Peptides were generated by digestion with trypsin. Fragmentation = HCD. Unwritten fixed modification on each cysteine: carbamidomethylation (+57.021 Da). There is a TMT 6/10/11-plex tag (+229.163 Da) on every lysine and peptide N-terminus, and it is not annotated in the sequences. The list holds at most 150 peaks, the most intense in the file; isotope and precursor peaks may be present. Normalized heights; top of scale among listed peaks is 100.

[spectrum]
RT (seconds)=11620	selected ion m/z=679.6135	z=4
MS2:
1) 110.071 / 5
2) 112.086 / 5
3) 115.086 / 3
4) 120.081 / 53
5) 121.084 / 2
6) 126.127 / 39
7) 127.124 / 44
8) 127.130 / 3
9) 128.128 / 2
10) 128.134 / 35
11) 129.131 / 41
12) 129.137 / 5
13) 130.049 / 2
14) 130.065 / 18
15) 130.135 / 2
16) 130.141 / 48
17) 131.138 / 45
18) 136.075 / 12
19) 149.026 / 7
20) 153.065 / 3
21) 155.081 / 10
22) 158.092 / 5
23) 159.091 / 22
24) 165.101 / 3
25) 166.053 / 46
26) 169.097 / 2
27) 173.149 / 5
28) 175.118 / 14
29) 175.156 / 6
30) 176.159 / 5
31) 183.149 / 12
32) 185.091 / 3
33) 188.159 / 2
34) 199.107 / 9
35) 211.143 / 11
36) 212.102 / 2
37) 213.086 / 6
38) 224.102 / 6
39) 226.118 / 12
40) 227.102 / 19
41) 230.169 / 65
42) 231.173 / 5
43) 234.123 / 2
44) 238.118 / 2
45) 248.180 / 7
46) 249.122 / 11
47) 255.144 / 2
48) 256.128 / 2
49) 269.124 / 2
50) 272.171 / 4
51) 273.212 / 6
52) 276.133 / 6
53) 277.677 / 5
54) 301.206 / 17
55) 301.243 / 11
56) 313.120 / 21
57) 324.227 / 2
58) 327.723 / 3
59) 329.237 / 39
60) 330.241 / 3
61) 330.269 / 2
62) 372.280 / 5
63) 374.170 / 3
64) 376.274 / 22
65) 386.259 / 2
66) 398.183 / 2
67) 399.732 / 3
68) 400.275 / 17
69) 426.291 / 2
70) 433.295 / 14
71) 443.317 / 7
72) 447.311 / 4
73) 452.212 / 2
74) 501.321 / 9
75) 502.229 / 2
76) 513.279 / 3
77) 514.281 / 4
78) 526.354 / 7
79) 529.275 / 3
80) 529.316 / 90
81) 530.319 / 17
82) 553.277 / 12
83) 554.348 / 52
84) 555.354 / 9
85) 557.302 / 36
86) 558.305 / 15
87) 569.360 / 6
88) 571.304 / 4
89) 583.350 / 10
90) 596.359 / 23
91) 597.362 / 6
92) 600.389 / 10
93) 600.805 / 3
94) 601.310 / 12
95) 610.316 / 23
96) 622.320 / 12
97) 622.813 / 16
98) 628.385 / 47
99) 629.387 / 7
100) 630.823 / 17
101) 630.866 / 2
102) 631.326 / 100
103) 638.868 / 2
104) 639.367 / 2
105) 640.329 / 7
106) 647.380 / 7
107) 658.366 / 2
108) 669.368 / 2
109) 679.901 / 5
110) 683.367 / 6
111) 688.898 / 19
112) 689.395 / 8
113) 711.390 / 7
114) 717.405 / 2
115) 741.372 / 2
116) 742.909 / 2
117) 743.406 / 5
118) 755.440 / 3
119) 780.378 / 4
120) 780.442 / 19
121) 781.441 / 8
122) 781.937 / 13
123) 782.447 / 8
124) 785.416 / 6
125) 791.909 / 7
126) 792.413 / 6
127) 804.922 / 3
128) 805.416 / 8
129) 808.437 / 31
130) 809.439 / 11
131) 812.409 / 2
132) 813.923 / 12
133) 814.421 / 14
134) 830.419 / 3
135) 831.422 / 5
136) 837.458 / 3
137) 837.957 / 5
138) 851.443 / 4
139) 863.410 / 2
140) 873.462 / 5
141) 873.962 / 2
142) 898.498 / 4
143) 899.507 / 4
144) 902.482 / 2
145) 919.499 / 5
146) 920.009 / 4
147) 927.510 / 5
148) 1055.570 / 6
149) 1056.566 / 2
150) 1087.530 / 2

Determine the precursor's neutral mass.
Neutral mass: 2714.425 Da; formula: (m/z − 1.00728) × 4.

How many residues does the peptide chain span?
The peptide has 16 residues.

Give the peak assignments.
376.274  y1 +K
433.295  y2 +G
596.359  y3 +Y
711.390  y4 +D
808.437  y5 +P
583.350  y6^2 +K
647.380  y7^2 +Q
329.237  b1 +V
426.291  b2 +P
554.348  b3 +Q
780.442  b5 +PE
927.510  b6 +F
1055.570  b7 +Q
638.868  y7-NH3^2
688.898  y8-H3PO4^2
781.937  y9-H3PO4^2
919.499  y11-H3PO4^2
301.243  a1
526.354  a3
374.170  PEF internal
452.212  PQPE internal
502.229  QPEF internal
120.081  F immonium
136.075  Y immonium
159.091  W immonium
230.169  tag ion
126.127  reporter ion
127.124  reporter ion
127.130  reporter ion
128.128  reporter ion
128.134  reporter ion
129.131  reporter ion
129.137  reporter ion
130.135  reporter ion
130.141  reporter ion
131.138  reporter ion
121.084  F immonium 13C
231.173  tag ion 13C
330.241  b1 13C
555.354  b3 13C
597.362  y3 13C
639.367  y7-NH3^2 13C
689.395  y8-H3PO4^2 13C
781.441  b5 13C
782.447  b5 13C2
809.439  y5 13C
1056.566  b7 13C

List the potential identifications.
VPQPEFQWT[+79.9663]QKPDYGK, probable

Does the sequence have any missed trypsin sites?
Count: 0.

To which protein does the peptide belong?
Uncharacterized protein (CHLRE_09g393954v5, A8J098), residues 120 to 135.